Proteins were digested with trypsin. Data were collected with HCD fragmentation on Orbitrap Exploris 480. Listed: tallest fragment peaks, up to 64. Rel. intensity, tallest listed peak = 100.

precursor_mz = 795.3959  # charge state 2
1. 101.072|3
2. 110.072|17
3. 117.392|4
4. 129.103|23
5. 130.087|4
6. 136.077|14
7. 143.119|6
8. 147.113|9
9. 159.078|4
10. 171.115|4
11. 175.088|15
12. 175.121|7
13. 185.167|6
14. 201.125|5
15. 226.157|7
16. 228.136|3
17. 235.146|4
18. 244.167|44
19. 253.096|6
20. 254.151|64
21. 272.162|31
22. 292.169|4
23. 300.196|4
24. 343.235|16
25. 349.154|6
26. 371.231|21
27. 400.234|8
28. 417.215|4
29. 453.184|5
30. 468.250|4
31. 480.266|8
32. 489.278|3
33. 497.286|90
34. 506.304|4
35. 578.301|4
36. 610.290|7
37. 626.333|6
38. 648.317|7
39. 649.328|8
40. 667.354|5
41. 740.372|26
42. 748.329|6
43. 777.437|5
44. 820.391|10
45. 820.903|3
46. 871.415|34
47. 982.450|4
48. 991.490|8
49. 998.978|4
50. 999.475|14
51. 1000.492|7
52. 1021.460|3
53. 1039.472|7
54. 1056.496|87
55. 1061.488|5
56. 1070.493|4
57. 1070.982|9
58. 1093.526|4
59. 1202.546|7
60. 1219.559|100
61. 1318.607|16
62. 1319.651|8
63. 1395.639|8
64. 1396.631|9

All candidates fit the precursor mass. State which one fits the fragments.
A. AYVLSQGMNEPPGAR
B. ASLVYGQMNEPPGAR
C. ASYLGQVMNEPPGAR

The answer is B. b and y ions matched to peaks: 7 for A, 13 for B and 7 for C.

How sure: very high, 99%
Labelled peaks:
101.072 → Imm-Q
136.077 → Imm-Y
159.078 → b(2)
175.121 → y(1)
201.125 → internal SL
244.167 → a(3)
254.151 → b(3)-18
272.162 → b(3)
300.196 → internal SLV
343.235 → a(4)
349.154 → internal YGQ
371.231 → b(4)
400.234 → y(4)
480.266 → y(5)-17
497.286 → y(5)
610.290 → y(11)^2+
626.333 → y(6)
740.372 → y(7)
871.415 → y(8)
982.450 → y(9)-17
999.475 → y(9)
1039.472 → y(10)-17
1056.496 → y(10)
1202.546 → y(11)-17
1219.559 → y(11)